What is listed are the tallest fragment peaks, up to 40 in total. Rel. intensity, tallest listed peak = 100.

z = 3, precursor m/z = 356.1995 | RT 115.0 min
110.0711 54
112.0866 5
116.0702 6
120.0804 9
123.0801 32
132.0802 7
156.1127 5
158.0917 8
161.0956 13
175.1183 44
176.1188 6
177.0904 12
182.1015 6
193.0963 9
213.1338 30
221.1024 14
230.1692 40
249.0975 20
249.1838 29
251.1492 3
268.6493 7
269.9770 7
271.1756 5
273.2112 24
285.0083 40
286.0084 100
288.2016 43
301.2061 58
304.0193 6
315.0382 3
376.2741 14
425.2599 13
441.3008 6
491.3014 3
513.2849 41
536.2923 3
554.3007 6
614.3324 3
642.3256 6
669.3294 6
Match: (+229.16)-APDEHLR [0.99]
Modified residues: a TMT 6/10/11-plex tag on the N-terminus; Molecular formula: C43[13C]4H76N13[15N]O14; Calculated mass: 1065.5770 Da; Precursor mass error: -0.3 ppm; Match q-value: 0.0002; Measured neutral mass: 1065.577 Da
Matched peaks: 110.0711 -> imm(H), 112.0866 -> imm(R-NH3), 158.0917 -> y1-NH3, 175.1183 -> y1, 213.1338 -> y3++, 230.1692 -> tag ion, 251.1492 -> int HL, 268.6493 -> y4-H2O++, 271.1756 -> y2-NH3, 273.2112 -> a1, 288.2016 -> y2, 301.2061 -> b1, 425.2599 -> y3, 513.2849 -> b3, 536.2923 -> y4-H2O, 554.3007 -> y4, 614.3324 -> a4, 642.3256 -> b4, 669.3294 -> y5

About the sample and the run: Material from Chlamydomonas reinhardtii was analysed. The study asks how the kinase CDKL5 (LF5) is activated by LF2 and how its loss changes cilia in Chlamydomonas. Purified flagella from wild type and lf5 mutant cells, along with CDKL5 mutant and rescued strains, were compared by TMT-labelled proteomics and phosphoproteomics. Each run holds a TMT mix of several strains. The sample: method: TMT 6-plex, Q Exactive Plus. The proteins were cleaved with trypsin. Tandem mass spectra were obtained by HCD.